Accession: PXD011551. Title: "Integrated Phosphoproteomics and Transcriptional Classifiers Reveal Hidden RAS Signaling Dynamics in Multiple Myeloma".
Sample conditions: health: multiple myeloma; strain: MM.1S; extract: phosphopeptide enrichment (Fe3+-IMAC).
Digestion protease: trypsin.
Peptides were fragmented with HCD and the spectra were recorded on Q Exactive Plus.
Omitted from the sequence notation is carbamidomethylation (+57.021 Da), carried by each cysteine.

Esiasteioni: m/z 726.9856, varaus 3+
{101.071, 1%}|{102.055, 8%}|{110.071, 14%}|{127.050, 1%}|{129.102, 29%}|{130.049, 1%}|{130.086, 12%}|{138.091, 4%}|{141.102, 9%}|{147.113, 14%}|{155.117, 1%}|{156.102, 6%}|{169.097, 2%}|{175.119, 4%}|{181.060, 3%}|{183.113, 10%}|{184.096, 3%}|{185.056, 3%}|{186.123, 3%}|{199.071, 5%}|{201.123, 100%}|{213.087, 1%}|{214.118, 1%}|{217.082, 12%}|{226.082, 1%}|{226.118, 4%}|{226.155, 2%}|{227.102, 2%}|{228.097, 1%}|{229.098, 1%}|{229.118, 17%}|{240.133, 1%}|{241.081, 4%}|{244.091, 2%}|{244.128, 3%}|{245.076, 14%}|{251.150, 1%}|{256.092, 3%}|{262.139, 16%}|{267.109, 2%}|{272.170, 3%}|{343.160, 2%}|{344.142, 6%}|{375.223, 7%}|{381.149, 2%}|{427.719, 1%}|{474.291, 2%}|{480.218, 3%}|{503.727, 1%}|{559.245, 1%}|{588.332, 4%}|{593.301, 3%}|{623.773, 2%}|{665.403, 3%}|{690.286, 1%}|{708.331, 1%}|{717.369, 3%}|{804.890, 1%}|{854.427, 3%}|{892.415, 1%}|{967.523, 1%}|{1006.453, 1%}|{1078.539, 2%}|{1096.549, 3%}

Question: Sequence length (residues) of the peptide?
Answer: The peptide has 18 residues.

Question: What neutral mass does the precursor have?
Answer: In daltons, 2177.935, from (m/z − 1.00728) × 3.

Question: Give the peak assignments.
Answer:
- 147.113: y1
- 262.139: y2
- 375.223: y3
- 474.291: y4
- 588.332: y5
- 717.369: y6
- 854.427: y7
- 427.719: y7^2
- 967.523: y8
- 1096.549: y9
- 229.118: b2
- 344.142: b3
- 129.102: y1-H2O
- 130.086: y1-NH3
- 244.128: y2-H2O
- 1078.539: y9-H2O
- 804.890: y14-H3PO4^2
- 201.123: a2
- 186.123: int. NV-CO
- 214.118: int. NV
- 217.082: int. DE-CO
- 226.082: int. EN-H2O
- 244.091: int. EN
- 245.076: int. DE
- 251.150: int. LH
- 267.109: int. HE
- 343.160: int. ENV
- 381.149: int. HEN
- 480.218: int. HENV
- 102.055: imm. E
- 110.071: imm. H

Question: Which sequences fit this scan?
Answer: DLDEEGS(ph)EKELHENVLDK [99%]

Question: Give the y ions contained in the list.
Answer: y1, y2, y3, y4, y5, y6, y7, y8 and y9.

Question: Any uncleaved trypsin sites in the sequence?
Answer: 1 (after K9).

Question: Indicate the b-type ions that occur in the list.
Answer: b2 and b3.